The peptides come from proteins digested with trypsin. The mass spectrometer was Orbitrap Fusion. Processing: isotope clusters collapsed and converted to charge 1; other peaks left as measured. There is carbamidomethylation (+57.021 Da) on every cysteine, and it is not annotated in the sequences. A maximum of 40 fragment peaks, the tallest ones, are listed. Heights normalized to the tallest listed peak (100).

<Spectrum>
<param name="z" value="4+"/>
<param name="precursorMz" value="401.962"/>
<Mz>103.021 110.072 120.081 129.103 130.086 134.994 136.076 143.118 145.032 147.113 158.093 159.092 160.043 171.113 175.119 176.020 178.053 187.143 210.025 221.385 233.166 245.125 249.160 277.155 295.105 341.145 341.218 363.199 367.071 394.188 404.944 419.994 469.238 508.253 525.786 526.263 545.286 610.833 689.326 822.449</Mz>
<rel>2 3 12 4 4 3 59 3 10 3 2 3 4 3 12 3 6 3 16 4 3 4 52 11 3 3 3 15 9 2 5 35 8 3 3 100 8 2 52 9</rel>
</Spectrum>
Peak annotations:
- 175.12: y1
- 822.45: y6
- 469.24: y7^2
- 159.09: imm W
- 110.07: imm H
- 171.11: a2
- 525.79: y8^2
- 158.09: y1-17
- 610.83: y10^2
Possible sequences:
* TPADGLLDWHRPAR, probability 90%
Chemical formula: C71H109N23O20 | Intensity explained: 9% | Bond coverage: 5 of 13 | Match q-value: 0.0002 | Measured neutral mass: 1603.819 Da | Stretches of unproven order: T1-D4, G5-L6, W9-A13